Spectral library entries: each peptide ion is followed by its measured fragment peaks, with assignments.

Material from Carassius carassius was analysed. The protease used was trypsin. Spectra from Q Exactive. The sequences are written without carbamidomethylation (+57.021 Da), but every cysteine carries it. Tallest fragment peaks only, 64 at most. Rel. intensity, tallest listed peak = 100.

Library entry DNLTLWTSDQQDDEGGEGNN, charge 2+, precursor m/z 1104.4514
• mz 169.133 intens 6
• mz 172.072 intens 12 <internal-GN>
• mz 230.077 intens 72 <b2>
• mz 247.104 intens 14 <y2>
• mz 286.114 intens 6 <y3-18>
• mz 287.098 intens 18 <y3-17>
• mz 304.124 intens 18 <y3>
• mz 343.161 intens 29 <b3>
• mz 398.132 intens 14
• mz 409.172 intens 29
• mz 418.812 intens 8
• mz 426.197 intens 100 <b4-18>
• mz 427.191 intens 16
• mz 444.208 intens 40 <b4>
• mz 490.190 intens 7 <y5>
• mz 522.252 intens 28
• mz 530.185 intens 17 <y6-17>
• mz 539.282 intens 67 <b5-18>
• mz 540.271 intens 18 <b5-17>
• mz 547.208 intens 30 <y6>
• mz 557.291 intens 23 <b5>
• mz 567.255 intens 6
• mz 585.265 intens 6
• mz 644.330 intens 8
• mz 650.504 intens 17
• mz 673.324 intens 17
• mz 676.255 intens 16 <y7>
• mz 680.338 intens 15
• mz 686.316 intens 6
• mz 708.329 intens 14
• mz 725.362 intens 9 <b6-18>
• mz 726.346 intens 33 <b6-17>
• mz 743.372 intens 34 <b6>
• mz 760.356 intens 33
• mz 774.247 intens 7 <y8-17>
• mz 790.280 intens 7
• mz 831.291 intens 6
• mz 844.414 intens 17 <b7>
• mz 874.452 intens 6
• mz 900.357 intens 7
• mz 906.313 intens 6 <y9>
• mz 912.500 intens 6
• mz 913.457 intens 7
• mz 972.513 intens 7
• mz 976.352 intens 10
• mz 977.371 intens 6
• mz 1031.391 intens 7
• mz 1034.363 intens 10 <y10>
• mz 1061.380 intens 7
• mz 1069.556 intens 63
• mz 1144.408 intens 17 <y11-18>
• mz 1162.415 intens 25 <y11>
• mz 1237.652 intens 19
• mz 1248.464 intens 6
• mz 1284.563 intens 7
• mz 1292.507 intens 7
• mz 1333.507 intens 7
• mz 1348.480 intens 9
• mz 1364.502 intens 9
• mz 1375.604 intens 21
• mz 1526.702 intens 22
• mz 1535.223 intens 9
• mz 1651.603 intens 31 <y15>
• mz 1677.855 intens 34
Confidence: very strong, 99%

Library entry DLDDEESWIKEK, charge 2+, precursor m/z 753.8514
• mz 162.480 intens 6
• mz 162.492 intens 7
• mz 162.537 intens 5
• mz 177.291 intens 4
• mz 181.413 intens 4
• mz 183.117 intens 4
• mz 201.123 intens 93 <a2>
• mz 229.118 intens 32 <b2>
• mz 240.135 intens 6
• mz 247.141 intens 9
• mz 256.913 intens 4
• mz 274.119 intens 7 <internal-SW>
• mz 276.156 intens 9 <y2>
• mz 404.250 intens 23 <y3>
• mz 406.471 intens 6
• mz 418.618 intens 11
• mz 517.335 intens 10 <y4>
• mz 565.295 intens 8
• mz 639.792 intens 14 <y10^2+>
• mz 640.309 intens 10
• mz 643.867 intens 7
• mz 649.945 intens 38
• mz 668.297 intens 7
• mz 705.380 intens 16
• mz 744.857 intens 9 <precursor-18^2+>
• mz 790.452 intens 26 <y6>
• mz 886.797 intens 9
• mz 900.742 intens 9
• mz 919.477 intens 29 <y7>
• mz 1044.488 intens 10
• mz 1163.556 intens 16 <y9>
• mz 1278.582 intens 71 <y10>
• mz 1506.701 intens 100 <precursor>
Confidence: very strong, 99%